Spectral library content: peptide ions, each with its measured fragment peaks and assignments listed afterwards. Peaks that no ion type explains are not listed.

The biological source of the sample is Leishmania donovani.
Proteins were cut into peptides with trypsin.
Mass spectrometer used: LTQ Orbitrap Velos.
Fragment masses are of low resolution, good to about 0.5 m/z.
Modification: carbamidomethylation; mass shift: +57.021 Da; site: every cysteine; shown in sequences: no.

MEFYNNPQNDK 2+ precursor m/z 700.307
233.04 ... 7 a2
261.02 ... 21 b2
262.09 ... 15 y2
376.01 ... 12 y3
408.19 ... 28 b3
570.28 ... 20 y9^2
584.16 ... 12 y5-NH3
601.24 ... 100 y5
668.28 ... 10 b5-NH3
715.25 ... 21 y6
782.28 ... 43 b6-NH3
799.35 ... 19 b6
829.32 ... 41 y7
992.48 ... 38 y8
1139.51 ... 38 y9
1268.62 ... 8 y10
Probability: 0.99